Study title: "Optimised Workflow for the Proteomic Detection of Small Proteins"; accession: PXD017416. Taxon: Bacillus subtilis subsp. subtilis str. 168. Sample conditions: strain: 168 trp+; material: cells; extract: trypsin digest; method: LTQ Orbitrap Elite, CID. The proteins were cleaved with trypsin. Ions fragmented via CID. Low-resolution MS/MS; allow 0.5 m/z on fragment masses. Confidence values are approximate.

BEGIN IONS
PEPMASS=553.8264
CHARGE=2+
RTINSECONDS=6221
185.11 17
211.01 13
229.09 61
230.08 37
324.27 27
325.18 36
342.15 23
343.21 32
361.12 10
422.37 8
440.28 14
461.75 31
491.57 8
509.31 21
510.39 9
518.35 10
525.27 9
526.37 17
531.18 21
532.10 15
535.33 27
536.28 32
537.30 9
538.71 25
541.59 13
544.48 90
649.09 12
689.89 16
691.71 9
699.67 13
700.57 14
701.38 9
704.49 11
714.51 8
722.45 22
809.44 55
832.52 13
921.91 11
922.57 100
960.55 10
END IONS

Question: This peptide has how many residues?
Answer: 10 amino acid residues.

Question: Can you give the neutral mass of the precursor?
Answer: The expression (m/z − 1.00728) × 2 evaluates to 1105.638 Da.

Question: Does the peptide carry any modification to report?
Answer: No, none.

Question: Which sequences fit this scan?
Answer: AIISDSLLFK
Probability: 99%

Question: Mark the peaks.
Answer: {"y8": 922.57, "prec-H2O++": 544.48, "y7": 809.44, "y8++": 461.75, "y6": 722.45, "b2": 185.11, "b7": 700.57, "b9": 960.55, "y9++": 518.35}

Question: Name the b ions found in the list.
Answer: b2, b7 and b9.

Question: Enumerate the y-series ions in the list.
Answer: y6, y7, y8 and y9.

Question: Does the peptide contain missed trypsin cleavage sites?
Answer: The peptide contains none.